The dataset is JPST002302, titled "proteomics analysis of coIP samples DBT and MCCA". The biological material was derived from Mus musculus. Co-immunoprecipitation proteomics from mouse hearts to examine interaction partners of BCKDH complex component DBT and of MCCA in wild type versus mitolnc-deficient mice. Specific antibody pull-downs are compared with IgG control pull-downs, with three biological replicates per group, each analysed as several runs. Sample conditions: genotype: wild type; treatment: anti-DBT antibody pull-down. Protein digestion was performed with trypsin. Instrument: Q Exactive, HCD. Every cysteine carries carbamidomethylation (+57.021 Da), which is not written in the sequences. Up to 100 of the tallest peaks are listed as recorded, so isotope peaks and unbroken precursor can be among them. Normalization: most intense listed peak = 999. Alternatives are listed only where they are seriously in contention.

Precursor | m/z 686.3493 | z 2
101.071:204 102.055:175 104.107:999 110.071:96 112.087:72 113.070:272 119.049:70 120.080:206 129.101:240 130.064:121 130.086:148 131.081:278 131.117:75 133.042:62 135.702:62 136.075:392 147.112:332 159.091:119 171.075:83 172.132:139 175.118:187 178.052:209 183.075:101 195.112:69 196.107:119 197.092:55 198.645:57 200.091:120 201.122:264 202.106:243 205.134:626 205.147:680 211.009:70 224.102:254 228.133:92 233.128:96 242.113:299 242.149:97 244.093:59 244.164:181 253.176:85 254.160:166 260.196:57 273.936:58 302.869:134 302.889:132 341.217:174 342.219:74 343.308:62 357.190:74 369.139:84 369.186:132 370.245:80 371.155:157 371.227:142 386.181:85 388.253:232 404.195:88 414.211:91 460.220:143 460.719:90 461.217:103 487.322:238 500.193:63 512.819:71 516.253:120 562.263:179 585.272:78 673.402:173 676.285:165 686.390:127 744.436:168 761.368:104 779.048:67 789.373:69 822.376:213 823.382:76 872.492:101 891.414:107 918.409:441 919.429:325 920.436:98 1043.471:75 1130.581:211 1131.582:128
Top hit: (+42.01)-AQEEQAWVQLK (high)
Chemical formula: C61H94N16O20; Theoretical neutral mass: 1370.6830 Da; Mass error: +0.7 ppm; Explained intensity: 29%; Protein: Small ribosomal subunit protein mS26 (Mrps26, Q80ZS3); Residues: 143-153; Measured neutral mass: 1370.684 Da
Labelled peaks:
y1: 147.112
b2: 242.113
b2-H2O: 224.102
y1-H2O: 129.101
y4: 487.322
y3: 388.253
y9: 1130.581
immonium Q: 101.071
immonium E: 102.055
internal VQL: 341.217
y5: 673.402
y6: 744.436
b3: 371.155
y1-NH3: 130.086
y3-NH3: 371.227
y9 iso1: 1131.582
immonium W: 159.091
y7: 872.492
internal WVQ: 414.211
internal QAW: 386.181
y3-H2O: 370.245
internal VQL iso1: 342.219
internal AWV: 357.190
b4: 500.193
y2: 260.196